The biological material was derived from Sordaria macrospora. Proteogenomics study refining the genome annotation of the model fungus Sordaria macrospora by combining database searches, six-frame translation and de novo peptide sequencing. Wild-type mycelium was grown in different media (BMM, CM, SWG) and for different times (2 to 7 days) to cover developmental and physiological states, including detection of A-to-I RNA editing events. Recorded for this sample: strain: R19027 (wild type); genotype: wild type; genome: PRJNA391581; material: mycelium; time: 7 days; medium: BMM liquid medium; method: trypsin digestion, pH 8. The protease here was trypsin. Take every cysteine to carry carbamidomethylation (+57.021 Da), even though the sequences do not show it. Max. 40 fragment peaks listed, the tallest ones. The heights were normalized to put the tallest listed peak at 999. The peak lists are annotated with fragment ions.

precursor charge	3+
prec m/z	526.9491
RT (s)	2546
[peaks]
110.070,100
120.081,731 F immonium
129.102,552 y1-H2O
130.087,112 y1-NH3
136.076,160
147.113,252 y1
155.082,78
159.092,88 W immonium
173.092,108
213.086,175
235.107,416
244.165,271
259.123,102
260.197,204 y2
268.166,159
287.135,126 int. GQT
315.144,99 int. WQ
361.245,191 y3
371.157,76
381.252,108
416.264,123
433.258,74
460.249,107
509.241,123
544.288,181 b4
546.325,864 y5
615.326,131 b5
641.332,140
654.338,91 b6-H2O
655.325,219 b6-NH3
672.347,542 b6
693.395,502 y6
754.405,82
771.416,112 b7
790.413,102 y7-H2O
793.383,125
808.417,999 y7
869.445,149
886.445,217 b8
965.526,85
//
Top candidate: KTWQAGVDFGQTLK (high, 99%)
Formula: C72H111N19O21 | Theoretical neutral mass: 1577.8202 Da | Mass error: +3.3 ppm | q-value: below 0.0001 | Precursor neutral mass: 1577.825 Da